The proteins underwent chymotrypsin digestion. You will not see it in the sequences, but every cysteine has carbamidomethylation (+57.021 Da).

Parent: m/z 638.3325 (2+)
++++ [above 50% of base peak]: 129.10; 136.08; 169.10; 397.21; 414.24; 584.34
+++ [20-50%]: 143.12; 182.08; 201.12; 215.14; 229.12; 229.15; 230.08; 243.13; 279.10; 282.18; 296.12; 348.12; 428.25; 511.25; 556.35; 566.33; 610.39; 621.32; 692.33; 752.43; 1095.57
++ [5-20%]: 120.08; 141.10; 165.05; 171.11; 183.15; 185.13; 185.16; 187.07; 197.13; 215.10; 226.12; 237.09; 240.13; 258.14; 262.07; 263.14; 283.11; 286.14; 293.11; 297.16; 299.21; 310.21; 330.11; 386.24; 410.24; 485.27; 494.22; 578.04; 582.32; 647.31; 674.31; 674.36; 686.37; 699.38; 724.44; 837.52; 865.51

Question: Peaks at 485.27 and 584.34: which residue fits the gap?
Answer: Subtraction gives 99.07, which matches the residue mass of valine (V) (99.07).

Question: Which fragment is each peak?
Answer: Y immonium at 136.08; a2 at 143.12; b2 at 171.11; y1 at 182.08; y2-17 at 279.10; b3-17 at 282.18; int(EGV) at 286.14; y2 at 296.12; b3 at 299.21; int(PALD) at 397.21; b4-18 at 410.24; int(KEGV) at 414.24; b4 at 428.25; b5 at 485.27; int(PALDN) at 511.25; a6 at 556.35; b6-18 at 566.33; b6 at 584.34; y6-18 at 674.31; y6 at 692.33; a8 at 724.44; b8 at 752.43; a9 at 837.52; b9 at 865.51

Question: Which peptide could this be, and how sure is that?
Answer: GLKEGVPALDNY (confident)

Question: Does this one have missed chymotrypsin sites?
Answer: Yes; the enzyme missed 2, after L2 and L9.

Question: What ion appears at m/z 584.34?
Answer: Peak m/z 584.34 -> b6: the first 6 residues (GLKEGV), charge 1+.

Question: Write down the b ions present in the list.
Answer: b2, b3, b4, b5, b6, b8 and b9.